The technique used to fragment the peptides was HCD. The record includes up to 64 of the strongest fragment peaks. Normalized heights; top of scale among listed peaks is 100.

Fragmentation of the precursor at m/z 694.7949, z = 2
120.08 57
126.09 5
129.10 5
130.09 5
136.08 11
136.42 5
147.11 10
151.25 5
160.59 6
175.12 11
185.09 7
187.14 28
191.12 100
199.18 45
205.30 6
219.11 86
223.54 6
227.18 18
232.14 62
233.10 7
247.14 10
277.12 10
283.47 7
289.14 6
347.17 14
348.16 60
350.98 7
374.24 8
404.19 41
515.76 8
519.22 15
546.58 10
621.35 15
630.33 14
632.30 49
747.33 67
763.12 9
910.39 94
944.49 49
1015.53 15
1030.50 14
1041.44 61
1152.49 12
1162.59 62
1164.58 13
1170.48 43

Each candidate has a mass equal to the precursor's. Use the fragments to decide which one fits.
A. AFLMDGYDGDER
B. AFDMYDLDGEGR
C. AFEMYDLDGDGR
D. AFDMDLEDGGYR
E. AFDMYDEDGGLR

C, peptide AFEMYDLDGDGR.

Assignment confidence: firm, 99%
Fragment matches: {"Imm-F": 120.08, "Imm-Y": 136.08, "y1": 175.12, "a2": 191.12, "b2": 219.11, "y2": 232.14, "FE internal": 277.12, "y3": 347.17, "b3": 348.16, "y4": 404.19, "y5": 519.22, "y6": 632.30, "y7": 747.33, "y8": 910.39, "y9": 1041.44, "y10": 1170.48}